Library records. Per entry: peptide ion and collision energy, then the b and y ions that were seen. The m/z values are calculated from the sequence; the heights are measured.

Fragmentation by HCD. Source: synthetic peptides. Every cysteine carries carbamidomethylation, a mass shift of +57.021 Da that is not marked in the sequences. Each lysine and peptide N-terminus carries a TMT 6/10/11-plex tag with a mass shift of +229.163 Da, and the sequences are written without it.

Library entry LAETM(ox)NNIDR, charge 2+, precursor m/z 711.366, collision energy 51
175.119 999 y1
290.146 70 y2
343.254 619 b1
403.230 50 y3
414.291 569 b2
517.273 50 y4
543.334 380 b3
631.316 60 y5
644.382 210 b4
1132.587 10 b8

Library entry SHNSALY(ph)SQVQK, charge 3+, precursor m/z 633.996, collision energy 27
252.671 30 y2++
302.205 60 y3++
363.690 60 b5++
376.276 450 y1
409.750 30 y5++
420.232 250 b6++
504.334 999 y2
541.747 480 b7++
585.263 230 b8++
603.403 500 y3
649.292 849 b9++
655.336 20 b4
698.827 739 b10++
731.461 70 y4
762.856 150 b11++
839.457 80 b6
1061.523 60 y6
1082.487 40 b7
1297.578 30 b9

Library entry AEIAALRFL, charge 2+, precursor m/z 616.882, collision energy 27
279.170 170 y2
301.207 150 b1
430.250 300 b2
435.271 70 y3
477.800 999 b7++
543.334 90 b3
551.335 410 b8++
614.371 160 b4
619.393 60 y5
685.408 210 b5
690.430 100 y6
798.492 90 b6
803.514 210 y7
932.556 170 y8

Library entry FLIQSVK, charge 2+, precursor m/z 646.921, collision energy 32
376.276 709 y1
377.239 909 b1
475.344 230 y2
490.323 999 b2
562.376 669 y3
603.407 799 b3
690.435 939 y4
731.465 420 b4
803.519 599 y5
818.497 240 b5
916.603 460 y6

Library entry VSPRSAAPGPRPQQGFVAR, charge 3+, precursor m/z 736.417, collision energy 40
175.119 999 y1
246.156 80 y2
329.239 250 b1
335.216 60 b4++
378.732 40 b5++
416.271 210 b2
449.769 60 b7++
451.746 30 y8++
492.293 40 y4
498.295 30 b8++
526.806 80 b9++
549.314 120 y5
578.323 50 y10++
653.383 150 b11++
655.360 130 y12++
669.424 40 b4
677.373 110 y6
690.878 40 y13++
701.909 40 b12++
726.397 170 y14++
805.432 40 y7
858.479 90 b15++
898.531 90 b7
902.484 669 y8
932.013 320 b16++
981.547 150 b17++
1017.066 500 b18++
1052.605 70 b9

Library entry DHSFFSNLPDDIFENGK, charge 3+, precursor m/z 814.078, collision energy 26
345.197 20 b1
358.682 30 b4++
376.276 90 y1
412.229 60 y5++
432.216 90 b5++
433.297 340 y2
475.732 100 b6++
482.256 40 b2
532.754 899 b7++
547.340 400 y3
569.288 50 b3
589.296 999 b8++
632.325 500 y9++
637.822 30 b9++
676.383 390 y4
688.867 90 y10++
695.335 70 b10++
716.357 100 b4
752.849 799 b11++
809.391 450 b12++
823.451 629 y5
863.425 90 b5
882.925 130 b13++
936.535 60 y6
947.446 130 b14++
950.457 50 b6
1004.468 30 b15++
1051.562 50 y7
1064.500 150 b7
1166.589 40 y8
1177.584 460 b8
1263.642 410 y9
1504.691 20 b11

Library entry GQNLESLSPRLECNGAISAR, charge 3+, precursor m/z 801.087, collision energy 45
175.119 859 y1
246.156 110 y2
287.192 270 b1
333.188 150 y3
415.250 290 b2
446.272 50 y4
529.293 999 b3
574.331 150 y6
642.377 430 b4
672.346 60 y12++
688.374 110 y7
771.420 549 b5
815.920 70 y15++
848.404 270 y8
857.443 70 b13++
858.452 430 b6
914.465 110 b14++
942.975 140 b15++
971.536 130 b7
977.447 220 y9
1058.568 140 b8
1090.531 240 y10

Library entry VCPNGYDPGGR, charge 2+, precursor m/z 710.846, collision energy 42
175.119 70 y1
232.140 10 y2
289.162 10 y3
329.239 130 b1
386.215 999 y4
489.269 120 b2
700.365 20 b4
757.386 20 b5
1035.477 40 b7

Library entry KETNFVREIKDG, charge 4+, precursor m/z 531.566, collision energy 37
294.218 200 b1++
358.739 300 b2++
409.263 100 b3++
445.271 200 b7+++
466.284 999 b4++
488.285 100 b8+++
539.818 799 b5++
548.324 500 y3
589.353 300 b6++
661.408 200 y4
704.393 200 y10++
768.915 100 y11++
790.451 200 y5

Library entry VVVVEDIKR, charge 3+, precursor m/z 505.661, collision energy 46
175.119 869 y1
266.692 30 y2++
323.234 320 y3++
329.239 819 b1
380.748 60 y4++
428.307 999 b2
494.803 20 y6++
527.375 619 b3
532.377 30 y2
544.337 30 y7++
593.871 40 y8++
626.444 150 b4
645.461 130 y3
755.486 60 b5
760.488 40 y4
870.513 150 b6
889.530 50 y5
988.599 70 y6
1087.667 50 y7
1186.736 70 y8

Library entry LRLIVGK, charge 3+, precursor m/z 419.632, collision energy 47
250.181 999 b2++
306.723 121 b3++
343.254 500 b1
363.265 76 b4++
376.276 212 y1
412.800 15 b5++
433.297 939 y2
499.355 91 b2
532.366 409 y3
612.439 30 b3
645.450 61 y4
725.523 30 b4
758.534 30 y5

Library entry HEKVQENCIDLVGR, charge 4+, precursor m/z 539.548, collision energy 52
175.119 509 y1
184.118 140 b1++
232.140 300 y2
248.639 170 b2++
285.181 260 b3+++
318.204 50 b4+++
331.209 330 y3
360.890 40 b5+++
367.229 599 b1
427.268 999 b3++
444.293 490 y4
476.803 290 b4++
496.272 250 b2
540.832 170 b5++
559.320 420 y5
605.353 50 b6++
662.375 30 b7++
672.404 60 y6
832.435 10 y7
853.530 10 b3

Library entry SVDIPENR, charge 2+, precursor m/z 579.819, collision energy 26
175.119 70 y1
289.162 549 y2
317.202 20 b1
416.271 20 b2
515.257 80 y4
531.298 999 b3
628.341 969 y5
644.382 260 b4
743.368 10 y6
842.437 40 y7
870.477 509 b6
984.520 60 b7

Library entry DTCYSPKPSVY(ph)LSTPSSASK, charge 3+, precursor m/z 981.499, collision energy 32
345.197 190 b1
376.276 140 y1
403.234 40 y6++
446.245 60 b2
463.308 120 y2
534.345 90 y3
606.275 80 b3
621.377 70 y4
655.844 809 b7++
708.409 60 y5
747.887 150 b9++
769.339 120 b4
797.421 190 b10++
805.462 689 y6
816.908 100 y13++
856.371 150 b5
906.509 100 y7
918.936 190 b11++
975.478 999 b12++
993.541 220 y8
1018.994 80 b13++
1044.063 170 y15++
1069.518 50 b14++
1087.579 60 y16++
1106.625 90 y9
1299.650 70 y19++
1310.682 120 b7
1349.655 80 y10
1632.808 170 y13